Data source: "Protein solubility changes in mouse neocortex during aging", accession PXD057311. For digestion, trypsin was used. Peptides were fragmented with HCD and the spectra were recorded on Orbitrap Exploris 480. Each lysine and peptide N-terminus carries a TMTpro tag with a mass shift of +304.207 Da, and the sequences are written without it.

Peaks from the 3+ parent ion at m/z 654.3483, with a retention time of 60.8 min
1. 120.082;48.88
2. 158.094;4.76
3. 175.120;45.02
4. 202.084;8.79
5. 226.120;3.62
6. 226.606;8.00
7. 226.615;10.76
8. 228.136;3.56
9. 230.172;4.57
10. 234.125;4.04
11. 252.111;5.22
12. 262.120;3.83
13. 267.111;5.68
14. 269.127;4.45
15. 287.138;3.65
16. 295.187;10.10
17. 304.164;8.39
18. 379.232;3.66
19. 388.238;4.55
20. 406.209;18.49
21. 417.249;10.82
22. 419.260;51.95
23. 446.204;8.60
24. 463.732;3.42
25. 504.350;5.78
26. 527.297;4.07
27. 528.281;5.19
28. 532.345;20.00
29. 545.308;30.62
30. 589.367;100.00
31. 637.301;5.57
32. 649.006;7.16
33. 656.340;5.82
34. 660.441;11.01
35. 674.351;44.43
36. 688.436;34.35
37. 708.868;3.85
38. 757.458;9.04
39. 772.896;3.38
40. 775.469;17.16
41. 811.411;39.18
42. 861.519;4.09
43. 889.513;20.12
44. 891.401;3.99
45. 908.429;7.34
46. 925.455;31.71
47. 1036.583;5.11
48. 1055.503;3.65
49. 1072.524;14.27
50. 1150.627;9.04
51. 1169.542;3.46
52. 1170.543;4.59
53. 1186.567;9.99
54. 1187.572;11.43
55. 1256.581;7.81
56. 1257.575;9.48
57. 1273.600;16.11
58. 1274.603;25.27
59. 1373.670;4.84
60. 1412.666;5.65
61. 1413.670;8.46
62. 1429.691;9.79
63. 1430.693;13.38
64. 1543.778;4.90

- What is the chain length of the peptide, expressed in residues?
  Length: 14 residues.

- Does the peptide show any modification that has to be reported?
  No, none.

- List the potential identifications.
  1) NLGVSNFNHEQLER | very high, 99%

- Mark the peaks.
  589.37 [b3], 419.26 [b1], 120.08 [imm(F)], 175.12 [y1], 674.35 [y5], 811.41 [y6], 688.44 [b4], 925.46 [y7], 545.31 [y4], 889.51 [b6], 532.35 [b2], 406.21 [y6++], 775.47 [b5], 1273.60 [y10], 1072.52 [y8], 1430.69 [y12 M+1], 1187.57 [y9 M+1], 660.44 [a4], 417.25 [y3], 1186.57 [y9], 1429.69 [y12], 1257.58 [y10-NH3 M+1], 757.46 [b5-H2O], 1150.63 [b8], 202.08 [int SN], 1413.67 [y12-NH3 M+1], 304.16 [y2], 1256.58 [y10-NH3], 908.43 [y7-NH3], 656.34 [y5-H2O], 504.35 [a2], 267.11 [int HE], 1412.67 [y12-NH3], 637.30 [y10++], 252.11 [int NH], 528.28 [y4-NH3], 1036.58 [b7], 158.09 [y1-NH3], 1170.54 [y9-NH3 M+1], 861.52 [a6], 527.30 [y4-H2O], 234.13 [int NF-CO], 708.87 [b10++], 262.12 [int NF], 1055.50 [y8-NH3], 287.14 [y2-NH3], 1169.54 [y9-NH3], 772.90 [b11++]

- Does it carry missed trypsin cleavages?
  None present.